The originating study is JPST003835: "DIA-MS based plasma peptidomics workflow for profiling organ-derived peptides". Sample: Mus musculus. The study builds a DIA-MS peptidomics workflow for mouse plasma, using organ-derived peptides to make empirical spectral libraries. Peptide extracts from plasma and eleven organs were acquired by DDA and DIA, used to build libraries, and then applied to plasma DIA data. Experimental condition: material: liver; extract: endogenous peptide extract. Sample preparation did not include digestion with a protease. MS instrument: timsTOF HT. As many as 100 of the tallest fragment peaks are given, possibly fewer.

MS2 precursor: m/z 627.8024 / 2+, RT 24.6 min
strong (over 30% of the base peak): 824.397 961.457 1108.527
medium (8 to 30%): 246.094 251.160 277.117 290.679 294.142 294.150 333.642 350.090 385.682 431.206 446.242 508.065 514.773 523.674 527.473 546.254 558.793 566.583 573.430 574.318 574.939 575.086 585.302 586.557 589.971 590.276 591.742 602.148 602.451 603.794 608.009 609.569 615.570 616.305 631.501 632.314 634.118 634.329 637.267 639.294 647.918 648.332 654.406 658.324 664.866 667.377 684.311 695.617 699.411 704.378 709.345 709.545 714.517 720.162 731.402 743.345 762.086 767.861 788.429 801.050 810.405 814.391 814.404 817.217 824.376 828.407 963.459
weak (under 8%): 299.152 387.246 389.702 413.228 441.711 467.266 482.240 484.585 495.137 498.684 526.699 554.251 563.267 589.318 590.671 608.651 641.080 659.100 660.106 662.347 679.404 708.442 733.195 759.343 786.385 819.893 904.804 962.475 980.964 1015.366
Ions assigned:
m/z 294.142: y2 +FQ
m/z 824.397: y7
m/z 431.206: b4
m/z 743.345: b7 +PQS
m/z 814.391: b8 +A
m/z 961.457: b9 +F
m/z 1108.527: b10 +F
m/z 277.117: y2-17
m/z 590.276: y10-18^2+
m/z 299.152: b3-18
m/z 639.294: b6-17
m/z 546.254: b10-17^2+
Putative peptide: GKMNPQSAFFQ [confident, 99%]
Mods: none
Molecular formula: C56H83N15O16S
Monoisotopic mass: 1253.5863 Da
Precursor error: +3.1 ppm
Matched intensity: 25%
Bonds covered: 5 of 10
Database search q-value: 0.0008
Stretches of unproven order: G1-N4, P5-S7